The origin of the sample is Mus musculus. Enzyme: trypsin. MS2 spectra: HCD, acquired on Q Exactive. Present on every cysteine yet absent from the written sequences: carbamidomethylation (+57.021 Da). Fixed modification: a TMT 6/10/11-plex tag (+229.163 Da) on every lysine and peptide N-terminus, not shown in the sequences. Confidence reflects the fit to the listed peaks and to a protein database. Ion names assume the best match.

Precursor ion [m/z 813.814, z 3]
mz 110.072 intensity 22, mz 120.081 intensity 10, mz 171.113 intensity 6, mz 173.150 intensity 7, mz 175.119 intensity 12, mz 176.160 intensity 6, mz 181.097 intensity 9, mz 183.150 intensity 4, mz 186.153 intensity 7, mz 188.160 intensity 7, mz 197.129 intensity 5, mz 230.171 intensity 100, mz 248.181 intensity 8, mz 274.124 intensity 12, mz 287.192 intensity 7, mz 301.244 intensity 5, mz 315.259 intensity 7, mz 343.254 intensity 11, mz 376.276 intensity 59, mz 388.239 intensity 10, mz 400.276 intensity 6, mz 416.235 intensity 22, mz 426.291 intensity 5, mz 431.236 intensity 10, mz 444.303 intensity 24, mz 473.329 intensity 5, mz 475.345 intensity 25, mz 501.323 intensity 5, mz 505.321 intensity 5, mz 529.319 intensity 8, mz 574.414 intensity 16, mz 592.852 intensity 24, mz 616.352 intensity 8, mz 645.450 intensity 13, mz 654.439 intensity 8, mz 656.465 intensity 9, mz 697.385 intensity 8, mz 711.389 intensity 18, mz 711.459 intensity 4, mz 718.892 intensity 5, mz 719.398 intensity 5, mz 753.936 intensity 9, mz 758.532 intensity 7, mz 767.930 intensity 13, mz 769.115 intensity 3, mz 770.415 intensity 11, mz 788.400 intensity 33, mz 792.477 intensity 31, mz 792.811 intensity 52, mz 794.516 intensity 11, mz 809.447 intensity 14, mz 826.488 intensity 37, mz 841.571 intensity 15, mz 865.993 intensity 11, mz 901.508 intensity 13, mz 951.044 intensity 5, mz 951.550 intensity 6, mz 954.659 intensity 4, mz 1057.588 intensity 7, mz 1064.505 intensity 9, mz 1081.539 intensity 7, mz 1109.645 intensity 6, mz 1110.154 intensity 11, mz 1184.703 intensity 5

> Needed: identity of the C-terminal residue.
Lysine [K].

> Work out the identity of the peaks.
376.276 (y1), 475.345 (y2), 574.414 (y3), 645.450 (y4), 758.532 (y5), 287.192 (b1), 416.235 (b2), 529.319 (b3), 616.352 (b4), 788.400 (b6), 1064.505 (b8), 711.389 (b9 2+), 767.930 (b10 2+), 841.571 (y6-CH4SO), 954.659 (y7-CH4SO), 388.239 (a2), 501.323 (a3), 792.477 (prec-CH4SO 3+), 431.236 (int. M(ox)LAV), 120.081 (imm. F), 230.171 (tag ion), 792.811 (prec-CH4SO 3+ iso1)

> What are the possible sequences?
GELSGDFEKLM(ox)LAVVK
Confidence in the match: 99%